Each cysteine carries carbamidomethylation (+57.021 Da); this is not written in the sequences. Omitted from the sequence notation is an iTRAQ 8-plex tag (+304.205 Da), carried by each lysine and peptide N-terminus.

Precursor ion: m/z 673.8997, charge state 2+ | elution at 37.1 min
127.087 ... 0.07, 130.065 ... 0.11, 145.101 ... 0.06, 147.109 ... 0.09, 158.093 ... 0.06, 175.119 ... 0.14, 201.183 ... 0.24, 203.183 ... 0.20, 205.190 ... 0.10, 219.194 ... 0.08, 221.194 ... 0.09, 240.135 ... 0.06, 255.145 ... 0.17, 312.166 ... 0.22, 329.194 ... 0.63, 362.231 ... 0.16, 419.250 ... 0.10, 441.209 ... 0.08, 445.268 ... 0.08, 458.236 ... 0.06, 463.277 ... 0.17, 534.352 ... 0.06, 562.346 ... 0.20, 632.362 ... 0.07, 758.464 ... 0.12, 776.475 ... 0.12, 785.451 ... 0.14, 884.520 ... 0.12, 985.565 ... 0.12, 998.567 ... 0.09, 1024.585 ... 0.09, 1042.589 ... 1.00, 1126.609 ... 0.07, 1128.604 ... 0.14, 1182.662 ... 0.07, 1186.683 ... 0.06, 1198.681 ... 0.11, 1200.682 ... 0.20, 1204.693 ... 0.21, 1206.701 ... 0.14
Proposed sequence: GTVITIEGPR - 99%
PTMs: only the fixed ones | Formula: C52[13C]7H103N16[15N]O18 | Theoretical neutral mass: 1345.7872 Da | From protein: S-methyl-5'-thioadenosine phosphorylase (MTAP, A0A452EN12) | Position in protein: 167-176
Fragment ions:
175.119 → y1
329.194 → y3
458.236 → y4
785.451 → y7
884.520 → y8
985.565 → y9
362.231 → b1
463.277 → b2
562.346 → b3
776.475 → b5
158.093 → y1-NH3
255.145 → y2-NH3
312.166 → y3-NH3
441.209 → y4-NH3
445.268 → b2-H2O
758.464 → b5-H2O
534.352 → a3

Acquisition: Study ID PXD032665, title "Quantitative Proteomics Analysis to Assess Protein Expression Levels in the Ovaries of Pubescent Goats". The sample under study is from Capra hircus. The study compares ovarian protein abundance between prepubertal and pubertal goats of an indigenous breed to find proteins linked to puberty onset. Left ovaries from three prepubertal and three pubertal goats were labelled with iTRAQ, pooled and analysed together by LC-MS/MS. Sample details: strain: Anhui white goat; material: ovary; itraq mix: prepubertal and pubertal ovaries. Peptides were generated by digestion with trypsin. Data acquired on Q Exactive HF.